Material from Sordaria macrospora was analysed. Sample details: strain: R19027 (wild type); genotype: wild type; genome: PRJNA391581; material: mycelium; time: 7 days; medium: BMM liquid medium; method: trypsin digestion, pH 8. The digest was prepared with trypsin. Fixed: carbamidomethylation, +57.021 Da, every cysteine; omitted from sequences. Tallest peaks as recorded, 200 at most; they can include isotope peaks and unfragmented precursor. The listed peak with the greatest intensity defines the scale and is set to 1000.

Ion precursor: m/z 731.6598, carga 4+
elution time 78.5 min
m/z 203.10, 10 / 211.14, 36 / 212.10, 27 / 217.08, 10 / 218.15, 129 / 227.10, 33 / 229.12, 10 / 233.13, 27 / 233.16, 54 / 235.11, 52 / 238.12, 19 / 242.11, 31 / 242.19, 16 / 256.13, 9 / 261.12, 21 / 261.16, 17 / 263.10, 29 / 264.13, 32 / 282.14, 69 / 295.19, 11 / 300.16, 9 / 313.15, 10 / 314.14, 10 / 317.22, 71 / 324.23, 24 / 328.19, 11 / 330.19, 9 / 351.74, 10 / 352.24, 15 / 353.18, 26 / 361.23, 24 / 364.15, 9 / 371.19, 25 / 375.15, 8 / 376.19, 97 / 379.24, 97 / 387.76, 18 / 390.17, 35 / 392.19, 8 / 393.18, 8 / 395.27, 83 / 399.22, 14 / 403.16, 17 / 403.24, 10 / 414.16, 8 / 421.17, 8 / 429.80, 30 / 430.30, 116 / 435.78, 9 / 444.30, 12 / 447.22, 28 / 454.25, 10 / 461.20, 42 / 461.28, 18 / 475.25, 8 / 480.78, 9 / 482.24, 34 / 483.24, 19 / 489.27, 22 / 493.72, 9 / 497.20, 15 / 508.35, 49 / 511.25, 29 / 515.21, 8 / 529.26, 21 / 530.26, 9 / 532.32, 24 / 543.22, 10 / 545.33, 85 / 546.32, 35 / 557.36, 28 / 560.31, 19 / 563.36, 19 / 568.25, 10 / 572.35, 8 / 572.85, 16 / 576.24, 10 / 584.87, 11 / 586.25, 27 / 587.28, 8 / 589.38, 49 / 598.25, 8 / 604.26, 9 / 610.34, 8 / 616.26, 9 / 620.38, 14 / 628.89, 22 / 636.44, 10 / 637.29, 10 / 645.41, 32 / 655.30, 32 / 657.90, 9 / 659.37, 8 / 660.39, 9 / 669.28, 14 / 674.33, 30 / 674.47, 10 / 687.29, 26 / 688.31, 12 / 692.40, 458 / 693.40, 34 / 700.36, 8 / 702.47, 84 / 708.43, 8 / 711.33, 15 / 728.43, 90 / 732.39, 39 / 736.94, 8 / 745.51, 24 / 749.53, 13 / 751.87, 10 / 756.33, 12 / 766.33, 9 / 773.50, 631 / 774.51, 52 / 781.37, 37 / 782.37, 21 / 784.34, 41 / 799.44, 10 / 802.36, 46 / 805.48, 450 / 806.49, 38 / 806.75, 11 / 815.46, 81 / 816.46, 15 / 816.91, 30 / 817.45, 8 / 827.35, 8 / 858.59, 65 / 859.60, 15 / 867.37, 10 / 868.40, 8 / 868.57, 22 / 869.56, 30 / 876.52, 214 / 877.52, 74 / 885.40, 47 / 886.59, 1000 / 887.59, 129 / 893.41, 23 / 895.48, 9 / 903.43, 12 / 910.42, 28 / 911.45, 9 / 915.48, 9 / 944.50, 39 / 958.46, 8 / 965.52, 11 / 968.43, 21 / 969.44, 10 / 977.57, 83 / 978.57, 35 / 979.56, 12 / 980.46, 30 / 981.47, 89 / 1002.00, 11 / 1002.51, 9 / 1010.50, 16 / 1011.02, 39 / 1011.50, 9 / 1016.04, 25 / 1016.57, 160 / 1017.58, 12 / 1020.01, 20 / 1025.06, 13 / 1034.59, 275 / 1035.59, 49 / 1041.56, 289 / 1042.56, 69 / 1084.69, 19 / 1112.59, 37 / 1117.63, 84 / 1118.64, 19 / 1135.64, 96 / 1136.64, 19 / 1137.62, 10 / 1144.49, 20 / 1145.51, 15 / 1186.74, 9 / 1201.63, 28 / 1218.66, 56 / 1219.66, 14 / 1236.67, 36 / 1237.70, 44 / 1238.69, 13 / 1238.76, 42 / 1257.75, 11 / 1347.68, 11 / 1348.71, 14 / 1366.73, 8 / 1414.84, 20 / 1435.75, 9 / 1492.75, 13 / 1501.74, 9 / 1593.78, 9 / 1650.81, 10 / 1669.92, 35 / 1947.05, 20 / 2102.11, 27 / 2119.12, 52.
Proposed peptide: KLHPLIAIPTTAGTGSETTGTAIFDLVAK
Est. probability: 99%
Calculated monoisotopic mass: 2922.6066 Da | Mass error: +1.2 ppm | Intensity explained: 68% | Bonds covered: 20 of 28 | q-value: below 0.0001 | Protein's organism: Sordaria macrospora | Observed mass: 2922.610 Da | Order taken from the database: K1-L2, P4-L5, P9-T10, T11-A12, G13-T14, G15-E17, A28-K29
Annotated peaks: y2 +AK = 218.15; y3 +V = 317.22; y4 +L = 430.30; y5 +D = 545.33; y6 +F = 692.40; y7 +I = 805.48; y7²⁺ = 403.24; y8 +A = 876.52; y9 +T = 977.57; y10 +G = 1034.59; y11 +T = 1135.64; y12 +T = 1236.67; b2 +KL = 242.19; b3 +H = 379.24; b5 +PL = 589.38; b5²⁺ = 295.19; b6 +I = 702.47; b6²⁺ = 351.74; b7 +A = 773.50; b8 +I = 886.59; b10 +PT = 1084.69; b12²⁺ +TA = 628.89; b14 +GT = 1414.84; b20 = 1947.05; b22 +TA = 2119.12; y9-NH3²⁺ = 480.78; y10-H2O = 1016.57; y11-H2O = 1117.63; y12-H2O = 1218.66; y12-NH3²⁺ = 610.34; y13-NH3 = 1348.71; y14-NH3 = 1435.75; y15-NH3 = 1492.75; y16-NH3 = 1593.78; y17-NH3 = 1650.81; y19-H2O²⁺ = 911.45; y21-H2O²⁺ = 1010.50; y21-NH3²⁺ = 1011.02; b3-H2O = 361.23; b5-NH3 = 572.35; b8-H2O = 868.57; b8-NH3 = 869.56; b12-H2O = 1238.76; b12-NH3²⁺ = 620.38; b17-H2O = 1669.92; b20-NH3²⁺ = 965.52; b21-NH3²⁺ = 1016.04; b22-NH3 = 2102.11; a6 = 674.47; a7 = 745.51; a8 = 858.59; TT internal = 203.10; PL internal = 211.14; SE internal = 217.08; DL internal = 229.12; IF-CO internal = 233.16; IF internal = 261.16; PLI internal = 324.23; DLV internal = 328.19; PTTA internal = 371.19; IFD internal = 376.19; PLIA internal = 395.27; DLVA internal = 399.22; AIFD internal = 447.22; IFDL internal = 489.27; PLIAI internal = 508.35; PTTAGT internal = 529.26; y6 iso1 = 693.40; b7 iso1 = 774.51; y7 iso1 = 806.49; a8 iso1 = 859.60; y8 iso1 = 877.52; b8 iso1 = 887.59; y9 iso1 = 978.57; y10-H2O iso1 = 1017.58; y10 iso1 = 1035.59; y11-H2O iso1 = 1118.64; y11 iso1 = 1136.64; y12-H2O iso1 = 1219.66
Looks chimeric with: DFTGISAPYEAPESPEITIR, charge 3, m/z 731.70; its peaks: b2 = 263.10; b3 = 364.15; b4 = 421.17; y6 = 728.43; y7 = 815.46; y9 = 1041.56